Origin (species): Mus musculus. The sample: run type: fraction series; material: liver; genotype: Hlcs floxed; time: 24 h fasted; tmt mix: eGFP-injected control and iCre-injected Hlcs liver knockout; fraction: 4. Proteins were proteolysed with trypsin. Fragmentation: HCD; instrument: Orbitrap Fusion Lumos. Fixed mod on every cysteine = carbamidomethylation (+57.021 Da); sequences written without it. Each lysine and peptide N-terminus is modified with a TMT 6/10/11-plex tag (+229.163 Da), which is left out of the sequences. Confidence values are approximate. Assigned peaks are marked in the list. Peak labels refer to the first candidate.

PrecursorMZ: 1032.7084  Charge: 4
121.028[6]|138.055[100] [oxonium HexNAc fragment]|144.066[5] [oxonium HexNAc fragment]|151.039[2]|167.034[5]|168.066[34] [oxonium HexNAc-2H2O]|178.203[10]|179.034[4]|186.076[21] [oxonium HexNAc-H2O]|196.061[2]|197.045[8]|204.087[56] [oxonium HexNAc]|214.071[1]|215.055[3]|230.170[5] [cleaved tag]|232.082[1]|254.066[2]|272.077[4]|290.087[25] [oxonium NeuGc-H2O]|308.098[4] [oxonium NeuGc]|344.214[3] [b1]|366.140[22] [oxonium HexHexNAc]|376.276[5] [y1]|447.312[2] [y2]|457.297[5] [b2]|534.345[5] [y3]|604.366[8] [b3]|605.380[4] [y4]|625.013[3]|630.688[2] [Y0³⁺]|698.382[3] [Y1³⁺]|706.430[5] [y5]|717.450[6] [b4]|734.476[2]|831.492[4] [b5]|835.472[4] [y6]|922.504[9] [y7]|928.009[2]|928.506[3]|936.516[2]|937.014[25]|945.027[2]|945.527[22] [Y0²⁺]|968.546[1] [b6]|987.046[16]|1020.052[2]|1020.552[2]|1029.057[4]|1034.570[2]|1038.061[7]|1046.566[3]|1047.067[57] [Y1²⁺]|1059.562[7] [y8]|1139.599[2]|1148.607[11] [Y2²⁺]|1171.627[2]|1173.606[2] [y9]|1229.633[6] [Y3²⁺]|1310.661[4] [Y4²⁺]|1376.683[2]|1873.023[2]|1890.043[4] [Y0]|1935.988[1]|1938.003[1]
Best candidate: NLFLN[Glycan:HexNAc4Hex5NeuGc2]HSETASAK at M+1, probability 0.90
Molecular formula: C162[13C]8H274N26[15N]2O88
Calculated monoisotopic mass: 4125.8035 Da
Matched intensity: 77%
Order not fixed by the main ion series: none